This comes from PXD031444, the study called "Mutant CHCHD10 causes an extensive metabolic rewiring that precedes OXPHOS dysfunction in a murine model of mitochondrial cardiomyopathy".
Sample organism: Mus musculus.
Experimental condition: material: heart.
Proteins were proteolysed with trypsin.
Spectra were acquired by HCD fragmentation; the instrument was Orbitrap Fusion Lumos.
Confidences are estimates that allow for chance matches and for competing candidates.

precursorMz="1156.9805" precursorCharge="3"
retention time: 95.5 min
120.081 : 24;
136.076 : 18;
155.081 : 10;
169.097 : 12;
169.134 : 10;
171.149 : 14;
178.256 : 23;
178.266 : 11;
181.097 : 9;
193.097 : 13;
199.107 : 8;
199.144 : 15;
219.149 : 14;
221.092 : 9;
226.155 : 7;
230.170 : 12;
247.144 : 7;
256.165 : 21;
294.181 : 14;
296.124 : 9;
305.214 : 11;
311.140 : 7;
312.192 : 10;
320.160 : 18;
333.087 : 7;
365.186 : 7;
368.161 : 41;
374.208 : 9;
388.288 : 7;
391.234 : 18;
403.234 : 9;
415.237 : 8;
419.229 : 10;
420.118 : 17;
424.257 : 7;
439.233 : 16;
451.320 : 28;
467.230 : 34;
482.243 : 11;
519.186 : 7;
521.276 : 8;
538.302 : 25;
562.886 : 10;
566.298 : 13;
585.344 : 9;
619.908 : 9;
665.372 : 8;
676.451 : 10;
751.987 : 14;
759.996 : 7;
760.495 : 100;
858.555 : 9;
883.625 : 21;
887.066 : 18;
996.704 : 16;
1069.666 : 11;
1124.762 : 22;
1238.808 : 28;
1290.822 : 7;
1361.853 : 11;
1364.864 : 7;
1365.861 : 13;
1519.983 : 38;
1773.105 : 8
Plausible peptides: {"VVGYFVSGC(+57.02)DPTIMGIGPVPAINGALK(+304.21)K(+304.21)": 0.99}
Elemental formula: C146[13C]14H260N34[15N]4O42S2; Precursor error: +0.8 ppm; Intensity explained: 77%; Cleavages seen: 14 of 27; Species: Mus musculus; Neutral mass: 3467.920 Da; Order taken from the database: S7-I16, P18-V19, P20-A21, G24-A25
Matched peaks:
451.320: y1
883.625: y2
996.704: y3
1124.762: y5
562.886: y5^2
1238.808: y6
619.908: y6^2
676.451: y7^2
1519.983: y9
760.495: y9^2
858.555: y11^2
887.066: y12^2
199.144: b2
256.165: b3
419.229: b4
566.298: b5
665.372: b6
751.987: y9-NH3^2
171.149: a2
391.234: a4
538.302: a5
155.081: int(GP)
169.097: int(PA)
181.097: int(PT-H2O)
193.097: int(GY-CO)
199.107: int(PT)
219.149: int(FV-CO)
221.092: int(GY)
247.144: int(FV)
294.181: int(PVP)
311.140: int(YF)
312.192: int(PTI)
320.160: int(VGY)
333.087: int(GC(+57.02)D)
368.161: int(GYF)
415.237: int(IMGI)
420.118: int(SGC(+57.02)D)
467.230: int(VGYF)
120.081: Imm-F
136.076: Imm-Y
305.214: tag ion